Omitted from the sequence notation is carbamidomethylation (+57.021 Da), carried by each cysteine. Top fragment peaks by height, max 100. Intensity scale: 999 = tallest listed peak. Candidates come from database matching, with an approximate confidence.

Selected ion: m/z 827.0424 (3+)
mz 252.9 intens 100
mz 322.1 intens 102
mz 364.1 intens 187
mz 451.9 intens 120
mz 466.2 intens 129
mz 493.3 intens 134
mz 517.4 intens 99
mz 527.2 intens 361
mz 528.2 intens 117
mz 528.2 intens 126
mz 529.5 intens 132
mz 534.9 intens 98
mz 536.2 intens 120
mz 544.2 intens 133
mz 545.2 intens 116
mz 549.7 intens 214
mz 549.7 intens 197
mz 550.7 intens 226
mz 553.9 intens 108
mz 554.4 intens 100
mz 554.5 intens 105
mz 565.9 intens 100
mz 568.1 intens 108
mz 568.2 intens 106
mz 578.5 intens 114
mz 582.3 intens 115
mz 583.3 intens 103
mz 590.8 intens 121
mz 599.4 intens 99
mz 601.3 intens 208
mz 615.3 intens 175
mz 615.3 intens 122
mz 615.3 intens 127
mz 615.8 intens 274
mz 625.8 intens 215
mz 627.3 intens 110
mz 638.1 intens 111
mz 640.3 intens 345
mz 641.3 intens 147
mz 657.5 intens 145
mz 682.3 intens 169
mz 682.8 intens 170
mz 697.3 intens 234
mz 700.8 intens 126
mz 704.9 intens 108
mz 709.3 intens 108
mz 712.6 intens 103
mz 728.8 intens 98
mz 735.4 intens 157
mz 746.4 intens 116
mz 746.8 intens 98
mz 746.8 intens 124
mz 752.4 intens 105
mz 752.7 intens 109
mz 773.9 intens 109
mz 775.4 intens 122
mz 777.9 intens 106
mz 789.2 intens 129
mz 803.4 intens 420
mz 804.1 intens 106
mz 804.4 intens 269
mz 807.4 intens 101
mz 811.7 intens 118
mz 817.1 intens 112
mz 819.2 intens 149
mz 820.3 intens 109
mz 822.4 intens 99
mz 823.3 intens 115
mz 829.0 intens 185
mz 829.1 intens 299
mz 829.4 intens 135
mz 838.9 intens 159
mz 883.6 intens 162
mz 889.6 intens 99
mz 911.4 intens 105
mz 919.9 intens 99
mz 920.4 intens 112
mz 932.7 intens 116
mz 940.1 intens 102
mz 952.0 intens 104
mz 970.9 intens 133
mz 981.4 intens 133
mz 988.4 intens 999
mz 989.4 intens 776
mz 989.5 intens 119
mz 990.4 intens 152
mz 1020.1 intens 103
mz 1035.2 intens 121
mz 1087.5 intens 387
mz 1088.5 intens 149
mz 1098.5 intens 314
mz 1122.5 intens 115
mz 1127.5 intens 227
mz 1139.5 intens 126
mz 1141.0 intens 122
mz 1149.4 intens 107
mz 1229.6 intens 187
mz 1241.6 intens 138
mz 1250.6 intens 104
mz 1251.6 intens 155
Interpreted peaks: 364.1 y(3) +CGK, 527.2 y(4) +Y, 640.3 y(5) +I, 803.4 y(6) +Y, 988.4 y(8) +GQ, 1087.5 y(9) +V, 1250.6 y(10) +Y, 625.8 y(10)++, 582.3 b(5), 752.4 b(7) +VA, 1098.5 b(10) +CEG, 549.7 b(10)++, 1229.6 b(11) +M, 615.3 b(11)++, 746.4 b(13)++ +YV, 838.9 b(15)++ +GQ, 920.4 b(16)++ +Y, 528.2 y(4) iso1, 641.3 y(5) iso1, 989.4 y(8) iso1, 1088.5 y(9) iso1
Putative peptide: VTHLMVACEGMYVGQYIYCGK
Estimated probability: 99%
Modified residues: only the fixed ones; Elemental formula: C109H167N27O31S4; Monoisotopic mass: 2478.1204 Da; Error: -6.1 ppm; Intensity explained: 35%; Residues the ladder does not order: V1-M5, V6-A7, C8-G10, G14-Q15, C19-K21

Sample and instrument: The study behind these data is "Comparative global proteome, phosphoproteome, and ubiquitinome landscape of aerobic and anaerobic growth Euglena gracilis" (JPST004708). Species of origin: Euglena gracilis. Protein cleavage by trypsin. Fragments were measured at unit resolution, so match them within 0.5 m/z.